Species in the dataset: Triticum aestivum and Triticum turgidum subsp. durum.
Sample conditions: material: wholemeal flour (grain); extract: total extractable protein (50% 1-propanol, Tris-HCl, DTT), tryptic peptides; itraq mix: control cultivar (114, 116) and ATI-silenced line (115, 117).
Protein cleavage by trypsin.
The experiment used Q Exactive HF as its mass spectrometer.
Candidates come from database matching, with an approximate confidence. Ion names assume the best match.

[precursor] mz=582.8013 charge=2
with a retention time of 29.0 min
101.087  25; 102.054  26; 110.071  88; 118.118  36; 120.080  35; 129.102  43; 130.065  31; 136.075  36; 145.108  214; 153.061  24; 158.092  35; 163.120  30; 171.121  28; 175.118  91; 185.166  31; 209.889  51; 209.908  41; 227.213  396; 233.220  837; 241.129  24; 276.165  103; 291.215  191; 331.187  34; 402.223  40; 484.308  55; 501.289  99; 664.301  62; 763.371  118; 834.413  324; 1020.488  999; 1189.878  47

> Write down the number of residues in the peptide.
8 residues long.

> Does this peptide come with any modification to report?
Yes, as follows: an iTRAQ 4-plex tag on the N-terminus.

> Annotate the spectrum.
y7 (834.413) | tag ion (145.108) | y6 (763.371) | y2 (276.165) | b3 (501.289) | y1 (175.118) | y5 (664.301) | b2 (402.223) | y1-NH3 (158.092) | b1 (331.187) | immonium E (102.054)

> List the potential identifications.
- [iTRAQ4plex]-WAVMQETR (prob. 0.99)

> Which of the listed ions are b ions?
b1, b2 and b3.

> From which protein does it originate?
Translocation protein SEC62 (TRITD_6Bv1G112560, A0A9R1BAV3, Triticum turgidum), residues 60 to 67 (not unique: other genes encoding it, 6).

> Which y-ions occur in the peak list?
y1, y2, y5, y6 and y7.

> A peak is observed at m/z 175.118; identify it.
m/z 175.118 = y1; the last residue (R), charge 1+.